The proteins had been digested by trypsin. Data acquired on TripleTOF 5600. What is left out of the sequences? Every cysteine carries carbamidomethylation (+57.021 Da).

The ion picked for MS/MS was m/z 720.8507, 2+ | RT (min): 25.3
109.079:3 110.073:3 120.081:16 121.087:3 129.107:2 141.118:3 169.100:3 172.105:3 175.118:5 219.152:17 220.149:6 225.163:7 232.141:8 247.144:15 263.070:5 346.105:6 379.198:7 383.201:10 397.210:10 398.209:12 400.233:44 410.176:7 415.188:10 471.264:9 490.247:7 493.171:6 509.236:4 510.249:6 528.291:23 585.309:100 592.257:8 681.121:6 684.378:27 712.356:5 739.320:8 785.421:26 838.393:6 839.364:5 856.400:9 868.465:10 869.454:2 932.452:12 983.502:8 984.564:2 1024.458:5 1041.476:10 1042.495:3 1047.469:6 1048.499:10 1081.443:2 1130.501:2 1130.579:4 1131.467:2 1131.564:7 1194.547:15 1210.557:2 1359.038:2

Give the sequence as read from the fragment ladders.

The precursor, m/z 720.8507 with charge state 2+, has neutral mass 1439.687 Da.

Reading from the C-terminal end, the y series starts at water plus a proton (19.018):
y1 175.118: +156.100 = R
y2 232.141: +57.023 = G
y4 400.233: +168.092 = possibly A + P
y5 471.264: +71.031 = A
y6 528.291: +57.027 = G
y7 585.309: +57.018 = G
y8 684.378: +99.069 = V
y9 785.421: +101.043 = T
y10 932.452: +147.031 = M(+15.99)
y11 1047.469: +115.017 = D
y12 1194.547: +147.078 = F
End of the y ladder to MH+: 246.15 = possibly F + V

The b-ion series, read from the N-terminus, with a start of 1.007 (one proton):
b2 247.144: +246.137 = possibly F + V
b4 509.236: +262.092 = possibly D + F, or M + M
b(n) 856.400: +347.164 = a stretch of undetermined residues
b(n) 1041.476: +185.076 = possibly A + N, or G + Q

Combined: {246.137}FDM[+15.9949]TVGGA{168.092}GR. These steps give only the mass of each gap.

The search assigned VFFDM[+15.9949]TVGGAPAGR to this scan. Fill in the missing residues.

Gap 246.137 -> VF (246.137)
Gap 168.092 -> PA (168.090)
Peptide mass: 1439.687 Da (calculated).

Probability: 0.99
Peak labels: {"y1": 175.118, "y2": 232.141, "y4": 400.233, "y5": 471.264, "y6": 528.291, "y7": 585.309, "y8": 684.378, "y9": 785.421, "y10": 932.452, "y11": 1047.469, "y12": 1194.547, "b2": 247.144, "b4": 509.236, "b7": 856.400, "b10": 1041.476, "y4-17": 383.201, "y10-64": 868.465, "b6-18": 739.320, "b7-18": 838.393, "a2": 219.152, "internal DM[+15.9949]": 263.070, "imm F": 120.081}